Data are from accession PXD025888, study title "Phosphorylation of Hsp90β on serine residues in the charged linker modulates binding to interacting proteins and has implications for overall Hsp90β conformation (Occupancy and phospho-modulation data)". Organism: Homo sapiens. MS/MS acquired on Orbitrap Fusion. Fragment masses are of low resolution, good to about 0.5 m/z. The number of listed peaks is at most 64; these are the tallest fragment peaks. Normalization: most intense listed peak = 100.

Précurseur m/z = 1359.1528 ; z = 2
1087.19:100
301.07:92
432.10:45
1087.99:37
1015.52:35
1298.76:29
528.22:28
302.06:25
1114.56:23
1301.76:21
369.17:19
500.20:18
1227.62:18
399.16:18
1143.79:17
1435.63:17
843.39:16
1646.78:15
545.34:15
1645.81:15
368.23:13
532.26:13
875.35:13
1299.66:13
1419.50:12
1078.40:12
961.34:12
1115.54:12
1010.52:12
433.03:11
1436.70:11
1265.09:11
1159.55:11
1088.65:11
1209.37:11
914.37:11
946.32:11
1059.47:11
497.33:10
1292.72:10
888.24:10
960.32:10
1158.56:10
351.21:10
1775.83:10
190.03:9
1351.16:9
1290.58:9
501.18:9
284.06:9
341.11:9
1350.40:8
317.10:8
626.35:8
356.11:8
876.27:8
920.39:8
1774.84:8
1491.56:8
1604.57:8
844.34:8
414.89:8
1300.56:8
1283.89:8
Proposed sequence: DGQMLPGEDEPLHALVTANTMENVK[Label:13C(6)15N(2)]
Certainty: firm
Modifications: a heavy SILAC label on K25 | Formula: C108[13C]6H185N29[15N]2O41S2 | Calculated monoisotopic mass: 2716.2928 Da | Bond coverage: 15 of 24 | Protein match: Splicing factor 1 (SF1, Q15637) | Protein positions: 192-216 | Neutral mass: 2716.291 Da | Order not fixed by the main ion series: G2-Q3, P6-D9, P11-L12, N19-M21, N23-K25
Ions assigned:
* 1087.19 = y20(2+)
* 301.07 = b3
* 432.10 = b4
* 1015.52 = y9
* 1298.76 = y12
* 528.22 = b5-17
* 1114.56 = y10
* 1301.76 = y24(2+)
* 1227.62 = y11
* 1143.79 = y21(2+)
* 1435.63 = y13
* 843.39 = y7
* 1646.78 = y15 13C
* 545.34 = b5
* 1645.81 = y15
* 368.23 = y3
* 1299.66 = y12 13C
* 1419.50 = b13
* 1115.54 = y10 13C
* 433.03 = b4 13C
* 1436.70 = y13 13C
* 1209.37 = y22(2+)
* 914.37 = y8
* 497.33 = y4
* 1292.72 = y24-18(2+)
* 888.24 = y16(2+)
* 351.21 = y3-17
* 1775.83 = y16 13C
* 284.06 = b3-17
* 1350.40 = precursor-18(2+)
* 1774.84 = y16
* 844.34 = y7 13C